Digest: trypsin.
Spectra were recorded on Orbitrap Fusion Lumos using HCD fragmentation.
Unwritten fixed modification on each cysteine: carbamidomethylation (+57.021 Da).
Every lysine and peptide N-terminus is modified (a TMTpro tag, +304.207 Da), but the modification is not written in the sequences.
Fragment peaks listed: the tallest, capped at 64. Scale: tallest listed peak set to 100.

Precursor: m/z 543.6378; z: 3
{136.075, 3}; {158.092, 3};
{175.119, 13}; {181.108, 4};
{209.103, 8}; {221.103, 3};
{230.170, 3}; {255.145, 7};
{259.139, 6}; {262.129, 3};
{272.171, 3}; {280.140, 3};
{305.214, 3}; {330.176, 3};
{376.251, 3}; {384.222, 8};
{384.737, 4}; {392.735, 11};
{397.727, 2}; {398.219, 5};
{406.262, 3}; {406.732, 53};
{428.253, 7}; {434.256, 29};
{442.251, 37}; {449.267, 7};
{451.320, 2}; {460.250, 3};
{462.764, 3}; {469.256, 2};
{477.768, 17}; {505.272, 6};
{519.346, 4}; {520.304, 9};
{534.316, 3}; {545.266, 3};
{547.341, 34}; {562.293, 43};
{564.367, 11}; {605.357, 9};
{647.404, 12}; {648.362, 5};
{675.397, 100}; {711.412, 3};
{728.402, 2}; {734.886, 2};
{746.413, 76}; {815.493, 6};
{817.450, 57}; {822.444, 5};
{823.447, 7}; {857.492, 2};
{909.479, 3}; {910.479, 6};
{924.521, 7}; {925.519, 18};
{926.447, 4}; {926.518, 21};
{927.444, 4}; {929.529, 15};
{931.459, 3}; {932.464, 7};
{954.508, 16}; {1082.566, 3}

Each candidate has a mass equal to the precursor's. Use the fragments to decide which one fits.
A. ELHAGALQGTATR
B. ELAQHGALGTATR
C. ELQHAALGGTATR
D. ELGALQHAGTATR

Answer: C, ELQHAALGGTATR.

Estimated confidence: very high, 99%
Matched peaks:
* 175.119 = y1
* 505.272 = y5
* 562.293 = y6
* 746.413 = y8
* 817.450 = y9
* 954.508 = y10
* 1082.566 = y11
* 434.256 = b1
* 547.341 = b2
* 675.397 = b3
* 406.732 = b4^2
* 442.251 = b5^2
* 477.768 = b6^2
* 534.316 = b7^2
* 158.092 = y1-17
* 259.139 = y2-17
* 330.176 = y3-17
* 545.266 = y6-17
* 728.402 = y8-18
* 397.727 = b4-18^2
* 398.219 = b4-17^2
* 469.256 = b6-17^2
* 406.262 = a1
* 519.346 = a2
* 647.404 = a3
* 181.108 = internal-HA-28
* 209.103 = internal-HA
* 280.140 = internal-HAA
* 305.214 = cleaved tag